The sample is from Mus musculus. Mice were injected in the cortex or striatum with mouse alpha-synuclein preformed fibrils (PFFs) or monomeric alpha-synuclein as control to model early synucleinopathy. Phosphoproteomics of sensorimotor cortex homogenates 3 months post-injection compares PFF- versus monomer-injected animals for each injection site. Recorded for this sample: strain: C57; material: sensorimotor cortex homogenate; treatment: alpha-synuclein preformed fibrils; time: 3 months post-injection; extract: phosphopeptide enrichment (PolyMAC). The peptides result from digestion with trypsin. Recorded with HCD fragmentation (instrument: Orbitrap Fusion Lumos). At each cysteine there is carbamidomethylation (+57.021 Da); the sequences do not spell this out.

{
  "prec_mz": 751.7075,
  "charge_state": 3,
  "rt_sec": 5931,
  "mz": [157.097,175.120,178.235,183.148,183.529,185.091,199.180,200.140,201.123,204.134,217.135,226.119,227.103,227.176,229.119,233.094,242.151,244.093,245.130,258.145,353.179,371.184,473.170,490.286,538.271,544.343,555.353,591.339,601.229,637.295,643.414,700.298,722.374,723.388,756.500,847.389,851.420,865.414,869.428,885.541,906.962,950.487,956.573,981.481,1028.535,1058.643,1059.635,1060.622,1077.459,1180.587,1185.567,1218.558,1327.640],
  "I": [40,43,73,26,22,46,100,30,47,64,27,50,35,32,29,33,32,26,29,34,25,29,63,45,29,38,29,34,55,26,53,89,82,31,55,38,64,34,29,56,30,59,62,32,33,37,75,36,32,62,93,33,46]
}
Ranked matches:
1. LIPEMDQVFTEVEMTTLEK, probability 90%
PTMs: none | Molecular formula: C99H161N21O34S2 | Monoisotopic mass: 2252.0956 Da | Precursor mass error: +2.2 ppm | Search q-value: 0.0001 | Residues whose order the peaks leave open: P3-V8, T10-E11, T16-K19
Peak assignments: y4 490.286, y5 591.339, y6 722.374, y7 851.420, y8 950.487, y10 1180.587, y11 1327.640, b2 227.176, y2-H2O 258.145, y6-NH3^2 353.179, a2 199.180, PEMD internal 473.170, PEMDQ internal 601.229, PEMDQV internal 700.298